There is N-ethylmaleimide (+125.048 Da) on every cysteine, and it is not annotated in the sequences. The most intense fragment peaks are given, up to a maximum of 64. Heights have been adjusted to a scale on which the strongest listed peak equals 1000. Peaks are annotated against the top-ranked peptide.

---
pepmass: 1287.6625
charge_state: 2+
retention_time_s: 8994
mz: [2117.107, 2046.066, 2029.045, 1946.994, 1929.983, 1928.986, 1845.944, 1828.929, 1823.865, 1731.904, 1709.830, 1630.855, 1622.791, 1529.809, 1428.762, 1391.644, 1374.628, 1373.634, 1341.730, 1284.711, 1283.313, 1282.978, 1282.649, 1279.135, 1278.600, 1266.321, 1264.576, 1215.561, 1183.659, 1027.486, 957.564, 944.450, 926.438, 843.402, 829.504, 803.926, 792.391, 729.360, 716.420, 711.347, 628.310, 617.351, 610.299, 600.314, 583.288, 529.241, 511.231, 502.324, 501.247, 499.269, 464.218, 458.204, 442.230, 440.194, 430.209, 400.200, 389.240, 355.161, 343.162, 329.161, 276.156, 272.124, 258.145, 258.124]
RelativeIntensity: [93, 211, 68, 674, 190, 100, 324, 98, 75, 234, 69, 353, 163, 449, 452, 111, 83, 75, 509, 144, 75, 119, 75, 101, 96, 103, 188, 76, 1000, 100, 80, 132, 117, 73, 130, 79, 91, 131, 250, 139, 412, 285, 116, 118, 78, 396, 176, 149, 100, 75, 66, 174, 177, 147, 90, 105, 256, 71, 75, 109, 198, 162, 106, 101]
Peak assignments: 276.156 y2 +EK, 389.240 y3 +I, 502.324 y4 +L, 617.351 y5 +D, 716.420 y6 +V, 829.504 y7 +I, 957.564 y8 +Q, 1183.659 y10 +PE, 1284.711 y11 +T, 1341.730 y12 +G, 1428.762 y13 +S, 1529.809 y14 +T, 1630.855 y15 +T, 1731.904 y16 +T, 1845.944 y17 +N, 1946.994 y18 +T, 2046.066 y19 +V, 2117.107 y20 +A, 272.124 b3 +EAA, 458.204 b4 +W, 529.241 b5 +A, 628.310 b6 +V, 729.360 b7 +T, 843.402 b8 +N, 944.450 b9 +T, 1391.644 b14, 258.145 y2-H2O, 1828.929 y17-NH3, 1928.986 y18-H2O, 1929.983 y18-NH3, 2029.045 y19-NH3, 440.194 b4-H2O, 511.231 b5-H2O, 610.299 b6-H2O, 711.347 b7-H2O, 926.438 b9-H2O, 1027.486 b10-H2O, 1215.561 b12-H2O, 1373.634 b14-H2O, 1374.628 b14-NH3, 430.209 a4, 501.247 a5, 600.314 a6, 1279.135 precursor-NH3++, 258.124 int AW, 329.161 int AAW, 343.162 int SGTP, 355.161 int PEQ, 400.200 int AAWA
Sequence: EAAWAVTNTTTSGTPEQIVDLIEK (high, 90%)
Molecular formula: C112H180N28O41
Calculated mass: 2573.2861 Da
Error: +9.5 ppm
Share of listed intensity explained: 87%
Bond coverage: 19 of 23
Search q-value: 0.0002
Protein match: Importin subunit alpha (Pen, P52295)
Species: Drosophila melanogaster
Residues whose order the peaks leave open: E1-A3, P15-E16, E23-K24

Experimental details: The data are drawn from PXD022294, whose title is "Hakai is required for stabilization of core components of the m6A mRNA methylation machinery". Organism of origin: Drosophila melanogaster. Experimental condition: strain: S2R+; material: cells; silac mix: Hakai knockdown (heavy) vs lacZ control knockdown (light), forward. Protease used: trypsin. Recorded with HCD fragmentation (instrument: Q Exactive Plus).